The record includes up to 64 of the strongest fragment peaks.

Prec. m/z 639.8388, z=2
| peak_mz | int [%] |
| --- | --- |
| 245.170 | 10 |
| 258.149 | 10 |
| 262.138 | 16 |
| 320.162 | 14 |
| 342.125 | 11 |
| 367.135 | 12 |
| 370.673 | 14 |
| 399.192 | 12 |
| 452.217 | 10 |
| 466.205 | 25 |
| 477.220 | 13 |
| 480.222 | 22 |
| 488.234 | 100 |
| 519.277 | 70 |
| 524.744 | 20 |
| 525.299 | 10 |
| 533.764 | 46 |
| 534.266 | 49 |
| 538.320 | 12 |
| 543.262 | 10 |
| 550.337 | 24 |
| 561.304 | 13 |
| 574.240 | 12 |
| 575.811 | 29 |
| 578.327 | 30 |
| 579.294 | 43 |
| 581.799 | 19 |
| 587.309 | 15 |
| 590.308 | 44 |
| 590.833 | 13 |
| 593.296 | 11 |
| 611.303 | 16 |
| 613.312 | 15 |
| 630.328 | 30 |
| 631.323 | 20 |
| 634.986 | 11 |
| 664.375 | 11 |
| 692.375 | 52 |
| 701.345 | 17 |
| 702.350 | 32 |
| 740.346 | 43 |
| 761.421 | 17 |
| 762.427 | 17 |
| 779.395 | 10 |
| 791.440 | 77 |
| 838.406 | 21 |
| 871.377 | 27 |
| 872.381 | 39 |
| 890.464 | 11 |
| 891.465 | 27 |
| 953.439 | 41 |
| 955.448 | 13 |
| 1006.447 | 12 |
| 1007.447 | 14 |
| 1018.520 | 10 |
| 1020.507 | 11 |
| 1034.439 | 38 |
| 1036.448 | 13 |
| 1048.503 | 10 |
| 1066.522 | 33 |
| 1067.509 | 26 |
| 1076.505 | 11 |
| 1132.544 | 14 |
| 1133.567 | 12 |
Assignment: VLLDHNVPEDK
Est. probability: 99%
Next best: none
Elemental formula: C56H91N15O19
Error: +1.2 ppm
Bond coverage: 9 of 10
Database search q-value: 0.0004
Precursor neutral mass: 1277.663 Da
Residues whose order the peaks leave open: P8-E9
Marked peaks: y4 (488.234); b7 (791.440); b6 (692.375); y9^2 M+1 (534.266); y9^2 (533.764); y10^2 (590.308); y8 (953.439); y9 (1066.522); b5 (578.327); int(DHNV) (466.205); a5 (550.337); int(LDHN) (480.222); y7 (838.406); precursor-NH3^2 (631.323); y10-NH3^2 (581.799); y6 (701.345); y2 (262.138); y5 (587.309); b10 (1132.544); y8^2 (477.220); int(DHN) (367.135); a6 (664.375); y9-H2O (1048.503)

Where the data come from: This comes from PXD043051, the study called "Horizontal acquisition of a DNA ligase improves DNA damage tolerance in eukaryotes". Material from Adineta vaga was analysed. Bdelloid rotifer Adineta vaga was exposed to X-ray radiation and its soluble proteome was compared with non-irradiated animals at several times after irradiation. The aim was to find proteins induced by ionizing radiation, such as a horizontally acquired DNA ligase. Digestion was done with trypsin. Acquired on timsTOF Pro.